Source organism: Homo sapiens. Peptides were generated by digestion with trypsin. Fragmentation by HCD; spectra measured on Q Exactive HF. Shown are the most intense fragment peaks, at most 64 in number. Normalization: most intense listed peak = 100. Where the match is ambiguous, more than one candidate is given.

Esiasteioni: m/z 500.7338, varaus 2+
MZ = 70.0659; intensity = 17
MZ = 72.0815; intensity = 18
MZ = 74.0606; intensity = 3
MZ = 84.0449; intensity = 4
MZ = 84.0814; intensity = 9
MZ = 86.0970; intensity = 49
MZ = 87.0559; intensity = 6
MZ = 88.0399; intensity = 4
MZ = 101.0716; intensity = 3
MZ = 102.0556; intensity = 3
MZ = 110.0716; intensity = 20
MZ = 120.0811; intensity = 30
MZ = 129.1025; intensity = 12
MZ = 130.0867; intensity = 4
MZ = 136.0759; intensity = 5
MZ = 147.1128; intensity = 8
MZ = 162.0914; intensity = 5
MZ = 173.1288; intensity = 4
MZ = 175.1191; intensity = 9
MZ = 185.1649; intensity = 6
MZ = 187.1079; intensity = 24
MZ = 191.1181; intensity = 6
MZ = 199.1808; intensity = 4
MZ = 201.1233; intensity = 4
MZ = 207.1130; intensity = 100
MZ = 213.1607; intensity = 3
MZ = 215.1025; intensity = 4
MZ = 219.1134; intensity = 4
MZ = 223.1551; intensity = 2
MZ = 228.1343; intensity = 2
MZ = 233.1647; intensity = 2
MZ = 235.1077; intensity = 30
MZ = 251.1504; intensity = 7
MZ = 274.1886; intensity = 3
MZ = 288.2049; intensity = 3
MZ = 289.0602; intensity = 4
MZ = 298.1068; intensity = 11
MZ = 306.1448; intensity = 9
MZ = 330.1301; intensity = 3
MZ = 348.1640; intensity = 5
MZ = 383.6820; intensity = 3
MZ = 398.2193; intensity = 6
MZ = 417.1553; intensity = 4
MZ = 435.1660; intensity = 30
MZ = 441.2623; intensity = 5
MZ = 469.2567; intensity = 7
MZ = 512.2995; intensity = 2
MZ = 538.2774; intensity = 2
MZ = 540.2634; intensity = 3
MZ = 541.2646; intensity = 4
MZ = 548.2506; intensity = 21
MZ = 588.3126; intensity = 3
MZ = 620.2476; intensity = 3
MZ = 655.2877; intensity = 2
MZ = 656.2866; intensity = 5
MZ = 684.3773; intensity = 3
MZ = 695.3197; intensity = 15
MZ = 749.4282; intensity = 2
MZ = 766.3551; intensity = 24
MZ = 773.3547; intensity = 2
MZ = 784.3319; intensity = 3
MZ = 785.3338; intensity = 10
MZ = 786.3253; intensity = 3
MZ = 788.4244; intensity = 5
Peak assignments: y1 +K (147.1128); y2 +C(+47.98) (298.1068); y3 +H (435.1660); y4 +L (548.2506); y5 +F (695.3197); y5++ (348.1640); y6 +A (766.3551); y6++ (383.6820); b2 +SF (235.1077); b3 +A (306.1448); y1-H2O (129.1025); y1-NH3 (130.0867); y3-H2O (417.1553); a2 (207.1130); int. FA-CO (191.1181); int. FA (219.1134); int. LH-CO (223.1551); int. LH (251.1504); int. HC(+47.98) (289.0602); int. FLH (398.2193); int. AFLH (469.2567); K-NH3 immonium (84.0814); L/I immonium (86.0970); H immonium (110.0716); F immonium (120.0811)
Likeliest peptide: SFAFLHC(+47.98)K [probable]
Modifications: trioxidation on C7 | Elemental formula: C45H65N11O13S | Theoretical neutral mass: 999.4484 Da | Explained intensity: 68% | Bond coverage: 6 of 7 | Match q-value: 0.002 | Protein's organism: Homo sapiens | Observed mass: 999.453 Da